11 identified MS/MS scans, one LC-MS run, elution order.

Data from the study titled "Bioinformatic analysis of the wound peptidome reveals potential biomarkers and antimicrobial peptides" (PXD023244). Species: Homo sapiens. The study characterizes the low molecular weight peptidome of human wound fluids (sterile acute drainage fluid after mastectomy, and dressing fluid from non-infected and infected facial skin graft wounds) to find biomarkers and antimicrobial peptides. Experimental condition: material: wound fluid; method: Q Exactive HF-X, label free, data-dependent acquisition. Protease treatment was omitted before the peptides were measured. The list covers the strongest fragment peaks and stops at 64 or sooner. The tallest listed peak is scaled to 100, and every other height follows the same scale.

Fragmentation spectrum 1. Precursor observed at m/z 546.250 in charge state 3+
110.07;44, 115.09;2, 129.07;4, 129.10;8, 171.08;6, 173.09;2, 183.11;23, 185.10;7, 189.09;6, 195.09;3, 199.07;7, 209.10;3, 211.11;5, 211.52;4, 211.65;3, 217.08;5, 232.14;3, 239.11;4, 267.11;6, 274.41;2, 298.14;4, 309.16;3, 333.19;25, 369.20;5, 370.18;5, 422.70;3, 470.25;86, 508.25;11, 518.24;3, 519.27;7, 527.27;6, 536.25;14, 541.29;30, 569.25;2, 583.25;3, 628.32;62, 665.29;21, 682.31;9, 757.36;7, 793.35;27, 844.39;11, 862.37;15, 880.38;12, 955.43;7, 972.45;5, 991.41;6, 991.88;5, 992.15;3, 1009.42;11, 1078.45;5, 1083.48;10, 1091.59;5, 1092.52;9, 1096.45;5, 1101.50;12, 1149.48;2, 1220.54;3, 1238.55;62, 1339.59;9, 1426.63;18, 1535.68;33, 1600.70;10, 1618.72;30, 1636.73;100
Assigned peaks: 110.07 (immonium H), 171.08 (int(ST-18)), 183.11 (a2), 189.09 (int(ST)), 195.09 (int(HG)), 199.07 (int(SE-18)), 209.10 (int(AH)), 211.11 (b2), 217.08 (int(SE)), 239.11 (int(TH)), 267.11 (int(HE)), 298.14 (b3), 333.19 (y3), 370.18 (y7-18^2), 422.70 (y8^2), 470.25 (y4), 508.25 (a5), 518.24 (b5-18), 536.25 (b5), 541.29 (y5), 628.32 (y6), 665.29 (b6), 757.36 (y7), 793.35 (b7), 844.39 (y8), 862.37 (b8-18), 880.38 (b8), 955.43 (y9-17), 972.45 (y9), 991.41 (b9-18), 1009.42 (b9), 1078.45 (b10-18), 1083.48 (y10-18), 1096.45 (b10), 1101.50 (y10), 1149.48 (b11-18), 1220.54 (y11-18), 1238.55 (y11), 1339.59 (y12), 1426.63 (y13), 1636.73 (prec)
First choice: [Gln->pyro-Glu]-QVSTHEQSESAHGRT
Confidence: 0.99
Calculated mass: 1635.7237 Da | Intensity explained: 81% | Stretches of unproven order: Q1-V2, G13-T15

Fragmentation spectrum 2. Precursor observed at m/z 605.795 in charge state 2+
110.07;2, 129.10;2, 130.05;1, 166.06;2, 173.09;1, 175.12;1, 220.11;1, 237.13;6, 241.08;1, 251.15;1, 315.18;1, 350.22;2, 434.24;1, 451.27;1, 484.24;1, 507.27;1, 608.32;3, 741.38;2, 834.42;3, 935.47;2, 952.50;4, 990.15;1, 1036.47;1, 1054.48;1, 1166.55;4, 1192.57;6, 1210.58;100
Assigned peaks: 130.05 (b1), 175.12 (y1), 241.08 (b2-18), 507.27 (y5), 608.32 (y6), 834.42 (y8-17), 935.47 (y9-17), 952.50 (y9), 1036.47 (b10), 1210.58 (prec)
First choice: [Acetyl]-SETSRTAFGGR
Confidence: 0.90
Calculated mass: 1209.5738 Da | Intensity explained: 76% | Stretches of unproven order: T3-R5, A7-G10

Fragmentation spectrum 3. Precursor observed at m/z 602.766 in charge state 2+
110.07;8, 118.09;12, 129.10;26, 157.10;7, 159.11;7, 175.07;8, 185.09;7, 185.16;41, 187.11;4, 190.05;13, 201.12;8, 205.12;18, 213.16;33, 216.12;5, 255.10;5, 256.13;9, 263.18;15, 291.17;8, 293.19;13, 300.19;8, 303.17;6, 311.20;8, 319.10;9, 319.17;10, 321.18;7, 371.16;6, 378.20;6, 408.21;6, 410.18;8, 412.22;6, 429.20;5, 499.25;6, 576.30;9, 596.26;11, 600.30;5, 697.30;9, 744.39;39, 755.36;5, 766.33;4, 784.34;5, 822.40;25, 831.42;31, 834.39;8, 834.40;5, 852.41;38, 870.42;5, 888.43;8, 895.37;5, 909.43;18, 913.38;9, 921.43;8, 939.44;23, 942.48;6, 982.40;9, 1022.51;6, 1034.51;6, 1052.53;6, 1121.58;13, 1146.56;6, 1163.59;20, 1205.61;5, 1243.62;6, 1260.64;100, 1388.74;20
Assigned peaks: 110.07 (immonium H), 118.09 (y1), 187.11 (y2-18), 205.12 (y2), 410.18 (b5), 596.26 (b6), 697.30 (b7), 766.33 (b8-18), 784.34 (b8), 895.37 (b9-18), 913.38 (b9), 982.40 (b10-18)
First choice: GSAGHWTSESSV
Confidence: 0.90
Calculated mass: 1203.5156 Da | Intensity explained: 13% | Stretches of unproven order: G1-H5

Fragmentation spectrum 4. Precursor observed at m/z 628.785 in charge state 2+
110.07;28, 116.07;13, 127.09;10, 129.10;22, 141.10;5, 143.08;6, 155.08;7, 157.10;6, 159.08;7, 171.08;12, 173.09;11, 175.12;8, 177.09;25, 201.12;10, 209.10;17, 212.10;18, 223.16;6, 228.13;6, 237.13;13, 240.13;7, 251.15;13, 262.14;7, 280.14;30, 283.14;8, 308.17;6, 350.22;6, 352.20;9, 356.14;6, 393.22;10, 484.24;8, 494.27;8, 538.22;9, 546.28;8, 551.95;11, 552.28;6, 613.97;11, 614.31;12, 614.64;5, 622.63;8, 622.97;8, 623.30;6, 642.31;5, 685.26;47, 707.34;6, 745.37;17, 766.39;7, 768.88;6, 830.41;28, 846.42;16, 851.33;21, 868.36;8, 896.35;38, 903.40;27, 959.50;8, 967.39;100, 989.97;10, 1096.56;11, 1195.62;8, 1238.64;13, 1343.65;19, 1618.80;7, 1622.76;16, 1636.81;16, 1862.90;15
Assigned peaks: 110.07 (immonium H), 159.08 (y2-18), 177.09 (y2), 209.10 (b2), 283.14 (int(PNA)), 308.17 (b3), 538.22 (b5), 685.26 (b6), 868.36 (a8), 896.35 (b8), 903.40 (b9-64), 967.39 (b9)
First choice: AHVDDM[Oxidation]PNALSA
Confidence: 0.99
Calculated mass: 1255.5503 Da | Intensity explained: 36% | Stretches of unproven order: A1-H2, P7-N8, S11-A12

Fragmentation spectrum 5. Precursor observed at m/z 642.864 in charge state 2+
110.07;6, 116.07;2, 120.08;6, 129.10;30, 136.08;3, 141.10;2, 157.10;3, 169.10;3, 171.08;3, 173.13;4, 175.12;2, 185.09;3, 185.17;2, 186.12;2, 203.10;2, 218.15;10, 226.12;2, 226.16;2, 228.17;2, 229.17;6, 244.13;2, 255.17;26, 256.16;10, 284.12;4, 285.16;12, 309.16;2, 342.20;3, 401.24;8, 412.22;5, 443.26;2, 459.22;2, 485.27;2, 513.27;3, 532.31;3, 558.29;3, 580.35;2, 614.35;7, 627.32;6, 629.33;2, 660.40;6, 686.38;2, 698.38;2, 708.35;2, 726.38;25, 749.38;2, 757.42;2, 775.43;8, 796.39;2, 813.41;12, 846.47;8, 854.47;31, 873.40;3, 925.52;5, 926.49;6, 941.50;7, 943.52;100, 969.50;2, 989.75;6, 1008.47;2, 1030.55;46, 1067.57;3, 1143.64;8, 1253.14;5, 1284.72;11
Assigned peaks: 141.10 (int(PA-28)), 157.10 (int(SP-28)), 169.10 (int(PA)), 185.09 (int(SP)), 218.15 (y2), 228.17 (int(VK)), 244.13 (int(DK)), 255.17 (b2), 284.12 (int(PAD)), 342.20 (b3), 412.22 (int(PADK)), 443.26 (int(KTNV)), 459.22 (int(DKTN)), 513.27 (int(PADKT)), 532.31 (y5), 660.40 (y6), 757.42 (y7-18), 775.43 (y7), 846.47 (y8), 925.52 (y9-18), 926.49 (y9-17), 943.52 (y9), 1030.55 (y10), 1067.57 (b10), 1143.64 (y11), 1284.72 (prec)
First choice: [Acetyl]-VLSPADKTNVKA
Confidence: 0.99
Calculated mass: 1283.7085 Da | Intensity explained: 55% | Stretches of unproven order: T8-V10, K11-A12

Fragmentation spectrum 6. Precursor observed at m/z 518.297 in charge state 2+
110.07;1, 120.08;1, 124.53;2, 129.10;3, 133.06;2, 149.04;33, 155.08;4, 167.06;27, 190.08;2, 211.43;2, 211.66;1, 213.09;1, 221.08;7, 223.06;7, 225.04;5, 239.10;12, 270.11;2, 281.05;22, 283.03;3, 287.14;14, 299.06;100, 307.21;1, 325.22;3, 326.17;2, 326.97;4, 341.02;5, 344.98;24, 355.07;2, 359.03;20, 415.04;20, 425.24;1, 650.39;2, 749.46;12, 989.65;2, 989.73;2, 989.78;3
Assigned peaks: 133.06 (y1), 190.08 (y2), 270.11 (y3-17), 287.14 (y3), 307.21 (b3-18), 325.22 (b3), 650.39 (b6), 749.46 (b7)
First choice: KPVPDLVPGN
Confidence: 0.90
Calculated mass: 1034.5760 Da | Intensity explained: 11% | Stretches of unproven order: K1-V3, P4-L6

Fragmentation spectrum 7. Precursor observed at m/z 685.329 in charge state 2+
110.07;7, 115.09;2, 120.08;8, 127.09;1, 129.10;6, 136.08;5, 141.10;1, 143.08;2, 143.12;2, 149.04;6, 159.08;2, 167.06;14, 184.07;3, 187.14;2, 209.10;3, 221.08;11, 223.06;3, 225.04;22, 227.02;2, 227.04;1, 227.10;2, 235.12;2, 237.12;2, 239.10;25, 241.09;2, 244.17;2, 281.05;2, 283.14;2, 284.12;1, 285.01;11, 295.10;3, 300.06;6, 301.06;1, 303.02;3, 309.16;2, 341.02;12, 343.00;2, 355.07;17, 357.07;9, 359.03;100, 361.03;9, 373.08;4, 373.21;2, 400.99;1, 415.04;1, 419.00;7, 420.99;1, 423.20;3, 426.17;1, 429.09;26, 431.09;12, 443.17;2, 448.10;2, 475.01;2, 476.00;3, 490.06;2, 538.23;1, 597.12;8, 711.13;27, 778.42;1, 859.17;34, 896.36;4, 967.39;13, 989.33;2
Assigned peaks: 110.07 (immonium H), 209.10 (b2), 423.20 (b4), 538.23 (b5), 896.36 (b8), 967.39 (b9)
First choice: AHVDDM[Oxidation]PNALSAL
Confidence: 0.90
Calculated mass: 1368.6344 Da | Intensity explained: 7% | Stretches of unproven order: A1-H2, V3-D4, M6-N8, L10-L13

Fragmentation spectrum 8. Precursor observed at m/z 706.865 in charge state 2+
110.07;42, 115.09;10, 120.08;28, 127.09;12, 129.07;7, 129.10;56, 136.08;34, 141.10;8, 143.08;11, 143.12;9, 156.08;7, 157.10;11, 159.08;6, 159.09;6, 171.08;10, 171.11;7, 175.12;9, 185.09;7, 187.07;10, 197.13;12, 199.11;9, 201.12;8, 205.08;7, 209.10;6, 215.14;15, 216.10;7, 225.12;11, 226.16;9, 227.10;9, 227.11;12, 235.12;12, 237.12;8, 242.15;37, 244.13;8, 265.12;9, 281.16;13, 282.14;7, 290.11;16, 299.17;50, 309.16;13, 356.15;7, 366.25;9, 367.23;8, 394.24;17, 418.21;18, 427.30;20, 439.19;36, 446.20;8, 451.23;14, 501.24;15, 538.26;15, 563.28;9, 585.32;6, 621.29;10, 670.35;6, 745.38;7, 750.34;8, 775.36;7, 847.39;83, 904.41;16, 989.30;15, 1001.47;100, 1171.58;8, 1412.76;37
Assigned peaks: 110.07 (immonium H), 143.12 (int(LG-28)), 171.11 (int(LG)), 197.13 (int(VP)), 209.10 (y2-18), 225.12 (b2-17), 227.11 (y2), 242.15 (b2), 281.16 (b3-18), 282.14 (b3-17), 299.17 (b3), 394.24 (b4-18), 439.19 (y4), 501.24 (y10^2), 538.26 (y5), 563.28 (int(PGPPDV)), 621.29 (int(PPDVPD)), 750.34 (y7), 847.39 (y8), 904.41 (y9), 1001.47 (y10), 1171.58 (y12)
First choice: QLGLPGPPDVPDHA
Confidence: 0.99
Calculated mass: 1411.7096 Da | Intensity explained: 50% | Stretches of unproven order: Q1-L2, P8-D9, P11-D12, H13-A14

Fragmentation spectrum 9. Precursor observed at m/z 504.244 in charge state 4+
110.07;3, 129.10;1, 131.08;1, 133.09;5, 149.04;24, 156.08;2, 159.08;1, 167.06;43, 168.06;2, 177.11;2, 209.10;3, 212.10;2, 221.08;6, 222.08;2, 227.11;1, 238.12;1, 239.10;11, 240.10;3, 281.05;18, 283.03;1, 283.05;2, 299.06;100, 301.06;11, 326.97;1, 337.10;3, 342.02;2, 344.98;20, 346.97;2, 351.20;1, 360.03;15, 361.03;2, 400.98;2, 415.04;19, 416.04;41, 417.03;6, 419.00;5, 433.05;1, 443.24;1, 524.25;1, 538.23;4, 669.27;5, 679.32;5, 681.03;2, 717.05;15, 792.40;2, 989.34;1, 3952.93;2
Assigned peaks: 110.07 (immonium H), 156.08 (y1), 209.10 (b2), 212.10 (b4^2), 227.11 (y2), 538.23 (b5), 669.27 (b6), 679.32 (y6), 792.40 (y7)
First choice: AHVDDMPNALSALSDLHAH
Confidence: 0.90
Calculated mass: 2012.9374 Da | Intensity explained: 6% | Stretches of unproven order: A1-H2, V3-D4, P7-A12, S14-H17

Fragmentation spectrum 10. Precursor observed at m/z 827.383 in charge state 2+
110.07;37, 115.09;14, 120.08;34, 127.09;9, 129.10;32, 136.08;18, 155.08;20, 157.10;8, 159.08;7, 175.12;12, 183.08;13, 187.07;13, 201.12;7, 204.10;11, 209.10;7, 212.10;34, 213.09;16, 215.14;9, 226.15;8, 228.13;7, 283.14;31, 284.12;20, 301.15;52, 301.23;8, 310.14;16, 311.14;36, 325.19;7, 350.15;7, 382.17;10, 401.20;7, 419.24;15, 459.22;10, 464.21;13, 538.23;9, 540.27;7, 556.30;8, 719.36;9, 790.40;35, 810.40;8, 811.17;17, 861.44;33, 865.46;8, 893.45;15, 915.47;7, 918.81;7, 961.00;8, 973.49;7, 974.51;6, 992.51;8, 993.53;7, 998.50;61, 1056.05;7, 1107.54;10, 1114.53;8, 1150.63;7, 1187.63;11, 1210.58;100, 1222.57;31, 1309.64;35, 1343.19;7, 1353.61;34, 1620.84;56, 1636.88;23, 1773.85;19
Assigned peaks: 110.07 (immonium H), 159.08 (a2), 187.07 (b2), 204.10 (y2), 283.14 (y3-18), 284.12 (y3-17), 301.15 (y3), 401.20 (b4), 865.46 (a9), 893.45 (b9), 974.51 (b10-18), 992.51 (b10), 1107.54 (b11), 1222.57 (b12), 1353.61 (b13)
First choice: DALTNAVAHVDDMPNA
Confidence: 0.99
Calculated mass: 1652.7464 Da | Intensity explained: 25% | Stretches of unproven order: D1-A2, L3-T4, N5-H9, N15-A16

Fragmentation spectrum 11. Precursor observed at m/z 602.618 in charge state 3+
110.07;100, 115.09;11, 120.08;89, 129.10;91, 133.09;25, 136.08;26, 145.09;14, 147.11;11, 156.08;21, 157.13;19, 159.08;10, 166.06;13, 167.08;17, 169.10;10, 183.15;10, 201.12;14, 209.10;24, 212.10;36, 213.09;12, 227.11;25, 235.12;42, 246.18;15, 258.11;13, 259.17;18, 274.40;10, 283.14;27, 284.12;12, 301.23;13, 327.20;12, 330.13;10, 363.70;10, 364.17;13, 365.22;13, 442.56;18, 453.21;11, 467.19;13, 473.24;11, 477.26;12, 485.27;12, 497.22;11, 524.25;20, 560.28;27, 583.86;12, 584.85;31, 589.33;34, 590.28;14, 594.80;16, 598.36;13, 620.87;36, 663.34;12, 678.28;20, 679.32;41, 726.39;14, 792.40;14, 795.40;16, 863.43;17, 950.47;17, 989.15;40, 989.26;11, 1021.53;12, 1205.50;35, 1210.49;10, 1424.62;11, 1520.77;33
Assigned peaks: 110.07 (immonium H), 156.08 (y1), 209.10 (y2-18), 227.11 (y2), 330.13 (b3), 364.17 (y3), 477.26 (y4), 679.32 (y6), 792.40 (y7), 863.43 (y8), 950.47 (y9)
First choice: VDDMPNALSALSDLHAH
Confidence: 0.90
Calculated mass: 1804.8414 Da | Intensity explained: 21% | Stretches of unproven order: V1-D3, M4-L8, S12-D13